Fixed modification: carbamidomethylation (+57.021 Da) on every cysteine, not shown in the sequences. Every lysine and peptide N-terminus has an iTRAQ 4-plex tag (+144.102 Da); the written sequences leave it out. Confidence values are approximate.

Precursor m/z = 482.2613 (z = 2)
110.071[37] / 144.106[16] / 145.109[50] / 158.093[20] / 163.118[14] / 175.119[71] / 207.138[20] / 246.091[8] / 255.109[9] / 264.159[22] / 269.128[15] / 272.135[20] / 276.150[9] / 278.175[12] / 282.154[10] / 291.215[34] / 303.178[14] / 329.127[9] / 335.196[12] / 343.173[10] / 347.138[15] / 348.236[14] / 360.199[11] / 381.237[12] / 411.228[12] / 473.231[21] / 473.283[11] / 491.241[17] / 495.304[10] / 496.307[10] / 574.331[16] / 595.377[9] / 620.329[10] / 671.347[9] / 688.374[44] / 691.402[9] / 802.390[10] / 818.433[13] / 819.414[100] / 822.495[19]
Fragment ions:
175.119,y1+
360.199,y3+
473.283,y4+
574.331,y5+
688.374,y6+
276.150,b1+
491.241,b3+
158.093,y1-NH3+
272.135,y2-NH3+
343.173,y3-NH3+
671.347,y6-NH3+
473.231,b3-H2O+
145.109,cleaved tag
Best candidate: MNTLANR, 0.80; else MNTLGQR, 0.20
Measured neutral mass: 962.508 Da

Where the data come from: The sample was taken from Mus musculus. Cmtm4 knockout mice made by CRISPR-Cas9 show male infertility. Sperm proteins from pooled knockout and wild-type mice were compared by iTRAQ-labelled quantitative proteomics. Conditions of this sample: material: sperm; itraq mix: Cmtm4 knockout and wild type. Protease used: trypsin. Mass spectrometer used: Q Exactive.